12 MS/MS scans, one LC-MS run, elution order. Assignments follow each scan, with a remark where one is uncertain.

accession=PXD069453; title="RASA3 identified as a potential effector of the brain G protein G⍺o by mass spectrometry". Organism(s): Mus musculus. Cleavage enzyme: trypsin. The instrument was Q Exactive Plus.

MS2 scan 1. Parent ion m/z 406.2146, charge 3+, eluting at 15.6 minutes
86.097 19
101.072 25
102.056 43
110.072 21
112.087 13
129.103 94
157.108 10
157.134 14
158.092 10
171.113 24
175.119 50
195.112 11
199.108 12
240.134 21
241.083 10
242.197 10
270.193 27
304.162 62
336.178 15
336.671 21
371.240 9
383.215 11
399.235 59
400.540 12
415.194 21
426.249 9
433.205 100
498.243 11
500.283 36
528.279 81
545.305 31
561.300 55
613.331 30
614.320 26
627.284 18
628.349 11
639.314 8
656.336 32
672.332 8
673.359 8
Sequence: RIEEQKEER 0.99
Modifications: none
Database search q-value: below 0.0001
Species: Mus musculus
Assignments: 86.097 -> L/I immonium, 101.072 -> Q immonium, 102.056 -> E immonium, 112.087 -> R-NH3 immonium, 157.108 -> y1-H2O, 158.092 -> y1-NH3, 175.119 -> y1, 242.197 -> a2, 270.193 -> b2, 304.162 -> y2, 336.178 -> y5-H2O^2, 336.671 -> y5-NH3^2, 371.240 -> a3, 399.235 -> b3, 400.540 -> p-NH3^3, 415.194 -> y3-H2O, 433.205 -> y3, 500.283 -> a4, 528.279 -> b4, 561.300 -> y4, 639.314 -> b5-NH3, 656.336 -> b5, 672.332 -> y5-NH3

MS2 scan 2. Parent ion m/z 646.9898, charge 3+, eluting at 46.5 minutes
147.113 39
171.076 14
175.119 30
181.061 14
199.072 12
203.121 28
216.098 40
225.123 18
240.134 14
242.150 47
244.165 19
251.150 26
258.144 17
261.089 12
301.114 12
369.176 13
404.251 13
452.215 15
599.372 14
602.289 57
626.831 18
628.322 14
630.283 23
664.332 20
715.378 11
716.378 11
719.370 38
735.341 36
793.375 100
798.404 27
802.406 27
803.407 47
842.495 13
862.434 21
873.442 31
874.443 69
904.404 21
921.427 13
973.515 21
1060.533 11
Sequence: SQQSAGQGLGEAPRPHYR 0.90
Modifications: none
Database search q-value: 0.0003
Species: Mus musculus
Assignments: 175.119 -> y1, 199.072 -> b2-NH3, 216.098 -> b2, 626.831 -> y11^2, 719.370 -> y13^2, 798.404 -> y15^2, 862.434 -> y16^2

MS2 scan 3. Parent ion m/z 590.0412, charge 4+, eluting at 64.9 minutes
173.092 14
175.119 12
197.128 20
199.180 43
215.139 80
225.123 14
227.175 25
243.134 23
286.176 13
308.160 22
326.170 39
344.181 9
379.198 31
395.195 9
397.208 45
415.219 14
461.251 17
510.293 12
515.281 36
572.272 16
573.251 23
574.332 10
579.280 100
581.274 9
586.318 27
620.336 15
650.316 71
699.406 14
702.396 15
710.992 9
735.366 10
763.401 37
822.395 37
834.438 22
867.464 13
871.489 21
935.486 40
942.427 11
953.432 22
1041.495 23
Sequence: ILVSSSRPQSPDHMSDASISSR 0.90
Modifications: none
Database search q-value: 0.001
Species: Mus musculus
Assignments: 175.119 -> y1, 199.180 -> a2, 227.175 -> b2, 620.336 -> y6, 710.992 -> y20^3, 735.366 -> y7, 822.395 -> y8, 953.432 -> y9

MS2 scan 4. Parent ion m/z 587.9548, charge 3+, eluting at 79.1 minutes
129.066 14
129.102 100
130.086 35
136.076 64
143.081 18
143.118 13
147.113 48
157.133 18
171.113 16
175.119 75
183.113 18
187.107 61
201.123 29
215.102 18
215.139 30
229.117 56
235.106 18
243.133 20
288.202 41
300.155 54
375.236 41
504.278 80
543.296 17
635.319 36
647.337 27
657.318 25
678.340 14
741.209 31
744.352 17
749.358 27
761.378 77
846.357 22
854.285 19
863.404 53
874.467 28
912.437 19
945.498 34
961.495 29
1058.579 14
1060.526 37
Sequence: LKDGENLENNMESLR 0.98
Modifications: none
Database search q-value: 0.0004
Species: Mus musculus
Assignments: 175.119 -> y1, 288.202 -> y2, 375.236 -> y3, 504.278 -> y4, 635.319 -> y5, 657.318 -> b6, 749.358 -> y6, 863.404 -> y7

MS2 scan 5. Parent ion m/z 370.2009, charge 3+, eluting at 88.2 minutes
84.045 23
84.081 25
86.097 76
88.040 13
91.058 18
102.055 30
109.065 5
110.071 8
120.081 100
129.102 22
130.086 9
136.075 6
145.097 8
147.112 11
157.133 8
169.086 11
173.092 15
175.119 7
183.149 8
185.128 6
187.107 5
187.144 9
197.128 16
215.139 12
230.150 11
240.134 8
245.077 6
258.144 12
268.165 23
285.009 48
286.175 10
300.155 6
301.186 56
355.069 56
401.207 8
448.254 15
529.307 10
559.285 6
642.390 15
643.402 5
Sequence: ITALDEFATK 0.90
Modifications: none
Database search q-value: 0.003
Species: Mus musculus
Assignments: 84.045 -> E-H2O immonium, 84.081 -> K-NH3 immonium, 86.097 -> L/I immonium, 88.040 -> D immonium, 102.055 -> E immonium, 120.081 -> F immonium, 129.102 -> y1-H2O, 130.086 -> y1-NH3, 145.097 -> internal TA-CO, 147.112 -> y1, 157.133 -> internal AL-CO, 173.092 -> internal TA, 185.128 -> internal AL, 187.144 -> a2, 197.128 -> b2-H2O, 215.139 -> b2, 230.150 -> y2-H2O, 245.077 -> internal DE, 268.165 -> b3-H2O, 286.175 -> b3, 300.155 -> internal ALD, 301.186 -> y3-H2O, 448.254 -> y4-H2O

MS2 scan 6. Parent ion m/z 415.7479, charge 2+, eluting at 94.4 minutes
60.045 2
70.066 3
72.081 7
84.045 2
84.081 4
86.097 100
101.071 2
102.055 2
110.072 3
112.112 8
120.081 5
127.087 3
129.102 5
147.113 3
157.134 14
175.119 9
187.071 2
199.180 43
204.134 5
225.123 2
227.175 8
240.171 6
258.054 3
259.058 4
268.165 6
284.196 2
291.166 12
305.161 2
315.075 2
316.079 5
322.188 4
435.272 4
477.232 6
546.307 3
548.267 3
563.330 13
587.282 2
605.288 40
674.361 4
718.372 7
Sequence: LPGQFLR 0.80 / LPGQLFR 0.05
Assignments, taking the likeliest candidate: 70.066 -> P immonium, 84.045 -> Q-NH3 immonium, 86.097 -> L/I immonium, 101.071 -> Q immonium, 120.081 -> F immonium, 175.119 -> y1, 240.171 -> a3, 268.165 -> b3, 435.272 -> y3, 546.307 -> y4-NH3, 563.330 -> y4

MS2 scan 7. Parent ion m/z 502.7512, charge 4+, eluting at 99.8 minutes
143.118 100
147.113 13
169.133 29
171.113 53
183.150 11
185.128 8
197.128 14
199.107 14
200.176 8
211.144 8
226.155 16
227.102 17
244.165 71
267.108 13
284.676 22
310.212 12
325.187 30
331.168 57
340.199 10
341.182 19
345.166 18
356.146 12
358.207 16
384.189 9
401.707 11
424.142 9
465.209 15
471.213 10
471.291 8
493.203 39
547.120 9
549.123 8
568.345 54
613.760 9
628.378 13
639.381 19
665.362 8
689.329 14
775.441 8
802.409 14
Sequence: ILM(+15.99)DRTQTC(+57.02)TGSSLSPPK 0.90
Modifications: oxidation on M3 and carbamidomethylation on C9
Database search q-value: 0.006
Species: Mus musculus
Assignments: 147.113 -> y1, 171.113 -> y3^2, 226.155 -> y2-H2O, 244.165 -> y2, 310.212 -> b3-CH4SO, 358.207 -> y7^2

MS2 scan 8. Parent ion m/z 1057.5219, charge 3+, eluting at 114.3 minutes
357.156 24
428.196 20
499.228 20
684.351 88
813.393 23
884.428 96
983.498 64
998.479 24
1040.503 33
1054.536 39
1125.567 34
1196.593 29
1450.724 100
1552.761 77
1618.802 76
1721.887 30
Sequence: LGAEEERPGTPELAPAPMQAAAVAEPMPSPR 0.90
Modifications: none
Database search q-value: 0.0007
Species: Mus musculus
Assignments: 428.196 -> internal APMQ, 684.351 -> y6, 813.393 -> y7, 884.428 -> y8, 983.498 -> y9, 1040.503 -> b10, 1054.536 -> y10, 1125.567 -> y11, 1450.724 -> b14, 1552.761 -> y15, 1618.802 -> b16

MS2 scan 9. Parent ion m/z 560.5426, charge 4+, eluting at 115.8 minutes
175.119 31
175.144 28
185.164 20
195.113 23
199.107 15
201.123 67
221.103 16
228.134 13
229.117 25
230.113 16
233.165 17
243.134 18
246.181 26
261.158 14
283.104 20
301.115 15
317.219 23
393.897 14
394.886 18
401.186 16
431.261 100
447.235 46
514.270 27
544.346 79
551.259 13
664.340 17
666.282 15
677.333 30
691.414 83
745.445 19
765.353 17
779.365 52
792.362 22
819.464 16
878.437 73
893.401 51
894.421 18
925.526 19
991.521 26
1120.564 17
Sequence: NKDGHINVQELGDVM(+15.99)KQLGK 0.90
Modifications: oxidation on M15
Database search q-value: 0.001
Species: Mus musculus
Assignments: 317.219 -> y3, 779.365 -> b7, 819.464 -> y7, 878.437 -> b8, 991.521 -> y9

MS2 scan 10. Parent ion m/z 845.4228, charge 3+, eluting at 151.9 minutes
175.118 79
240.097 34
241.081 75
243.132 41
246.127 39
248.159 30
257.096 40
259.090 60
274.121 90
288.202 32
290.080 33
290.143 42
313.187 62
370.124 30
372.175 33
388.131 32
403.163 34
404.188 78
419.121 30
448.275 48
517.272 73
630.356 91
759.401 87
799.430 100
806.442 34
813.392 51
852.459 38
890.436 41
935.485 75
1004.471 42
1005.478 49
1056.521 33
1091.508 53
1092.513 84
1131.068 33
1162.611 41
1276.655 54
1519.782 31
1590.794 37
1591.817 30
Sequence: LC(+57.02)EEEAVIADKNNIENLMSTLK 0.90
Modifications: carbamidomethylation on C2
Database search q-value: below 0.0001
Species: Mus musculus
Assignments: 246.127 -> a2, 274.121 -> b2, 370.124 -> internal EEE-H2O, 388.131 -> internal EEE, 403.163 -> b3, 419.121 -> internal C(+57.02)EE, 448.275 -> y4, 806.442 -> y7, 852.459 -> y15^2, 935.485 -> y8, 1131.068 -> y20^2, 1162.611 -> y10, 1276.655 -> y11, 1519.782 -> y13
Probable co-eluting peptide: IAQLEEELEEEQSNMELLNDR/3 at m/z 844.73, with 175.118 -> y1, 290.143 -> y2, 313.187 -> b3, 404.188 -> y3, 517.272 -> y4, 630.356 -> y5, 759.401 -> y6, 813.392 -> b7, 890.436 -> y7, 1091.508 -> y9

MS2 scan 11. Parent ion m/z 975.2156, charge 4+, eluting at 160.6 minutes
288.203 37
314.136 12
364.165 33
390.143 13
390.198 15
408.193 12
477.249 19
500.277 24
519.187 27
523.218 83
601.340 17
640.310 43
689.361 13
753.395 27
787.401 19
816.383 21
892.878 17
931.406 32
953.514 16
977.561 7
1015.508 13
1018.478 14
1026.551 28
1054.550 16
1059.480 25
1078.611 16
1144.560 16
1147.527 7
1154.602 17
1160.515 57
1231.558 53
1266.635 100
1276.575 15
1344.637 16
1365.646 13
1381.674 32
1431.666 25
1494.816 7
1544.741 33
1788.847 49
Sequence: NM(+15.99)QEPIALHEMDTSNGVLLPFYDPDTSIIYLC(+57.02)GK 0.90
Modifications: oxidation on M2 and carbamidomethylation on C32
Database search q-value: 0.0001
Species: Mus musculus
Assignments: 314.136 -> internal PDT, 364.165 -> y3, 390.143 -> b3, 408.193 -> internal PFY, 477.249 -> y4, 519.187 -> b4, 523.218 -> internal PFYD, 640.310 -> y5, 753.395 -> y6, 892.878 -> b16^2, 953.514 -> y8, 1054.550 -> y9, 1266.635 -> y11, 1381.674 -> y12, 1544.741 -> y13, 1788.847 -> y15
Probable co-eluting peptide: KPTETQELVQQVLSLATQDSDNPDLR/3 at m/z 975.83, with 288.203 -> y2, 816.383 -> y7, 931.406 -> y8, 1026.551 -> b9, 1154.602 -> b10, 1160.515 -> y10, 1231.558 -> y11, 1344.637 -> y12, 1431.666 -> y13, 1494.816 -> b13

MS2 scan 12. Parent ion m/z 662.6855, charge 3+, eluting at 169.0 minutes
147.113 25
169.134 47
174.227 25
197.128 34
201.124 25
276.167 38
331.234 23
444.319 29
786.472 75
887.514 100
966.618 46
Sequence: ISPVMEAEELTNDILAIK 0.90
Modifications: none
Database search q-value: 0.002
Species: Mus musculus
Assignments: 147.113 -> y1, 169.134 -> internal PV-CO, 197.128 -> internal PV, 201.124 -> b2, 331.234 -> y3, 444.319 -> y4, 786.472 -> y7, 887.514 -> y8